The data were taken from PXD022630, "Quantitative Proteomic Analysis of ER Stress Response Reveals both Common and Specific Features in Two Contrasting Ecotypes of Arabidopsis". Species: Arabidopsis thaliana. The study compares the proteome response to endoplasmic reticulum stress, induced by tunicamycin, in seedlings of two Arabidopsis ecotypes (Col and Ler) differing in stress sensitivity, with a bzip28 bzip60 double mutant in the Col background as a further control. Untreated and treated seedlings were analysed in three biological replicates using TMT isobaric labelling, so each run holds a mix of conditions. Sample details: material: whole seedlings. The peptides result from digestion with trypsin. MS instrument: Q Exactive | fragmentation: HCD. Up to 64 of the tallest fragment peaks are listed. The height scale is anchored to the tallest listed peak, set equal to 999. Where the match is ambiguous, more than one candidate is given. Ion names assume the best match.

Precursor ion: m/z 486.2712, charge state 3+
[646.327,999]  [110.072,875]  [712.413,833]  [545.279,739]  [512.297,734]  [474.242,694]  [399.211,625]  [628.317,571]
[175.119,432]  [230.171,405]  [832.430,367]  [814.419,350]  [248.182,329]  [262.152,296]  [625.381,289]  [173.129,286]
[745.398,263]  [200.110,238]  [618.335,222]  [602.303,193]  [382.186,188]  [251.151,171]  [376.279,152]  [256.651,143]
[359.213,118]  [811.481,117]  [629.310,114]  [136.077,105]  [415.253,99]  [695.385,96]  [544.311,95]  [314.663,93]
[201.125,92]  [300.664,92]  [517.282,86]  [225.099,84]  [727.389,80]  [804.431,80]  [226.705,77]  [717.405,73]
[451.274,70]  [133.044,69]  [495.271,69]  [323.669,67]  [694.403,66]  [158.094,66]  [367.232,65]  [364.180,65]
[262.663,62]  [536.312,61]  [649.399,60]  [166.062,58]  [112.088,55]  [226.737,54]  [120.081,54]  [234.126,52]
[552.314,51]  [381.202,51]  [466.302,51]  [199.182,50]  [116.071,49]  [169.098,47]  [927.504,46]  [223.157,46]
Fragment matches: 646.327 = b4 | 110.072 = imm(H) | 712.413 = y6 | 545.279 = b3 | 512.297 = y4 | 474.242 = b2 | 399.211 = y3 | 628.317 = b4-H2O | 175.119 = y1 | 230.171 = intact tag | 832.430 = b6 | 814.419 = b6-H2O | 262.152 = y2 | 625.381 = y5 | 173.129 = TV-CO internal | 745.398 = b5 | 200.110 = y3^2 | 618.335 = a4 | 382.186 = y3-NH3 | 251.151 = IH internal | 256.651 = y4^2 | 359.213 = b1 | 811.481 = y7 | 629.310 = b4-H2O iso1 | 695.385 = y6-NH3 | 201.125 = TV internal | 517.282 = a3 | 225.099 = HS internal | 727.389 = b5-H2O | 804.431 = a6 | 717.405 = a5 | 451.274 = SIIH internal | 495.271 = y4-NH3 | 694.403 = y6-H2O | 158.094 = y1-NH3 | 112.088 = imm(R-NH3) | 381.202 = y3-H2O | 927.504 = b7-H2O | 223.157 = IH-CO internal
Putative IDs:
- [TMT6plex]-EDATVSIIHSR [90%]
Modified residues: a TMT 6/10/11-plex tag on the N-terminus
Formula: C59[13C]4H106N17[15N]O21
Theoretical neutral mass: 1455.7884 Da
Mass error: +2.3 ppm
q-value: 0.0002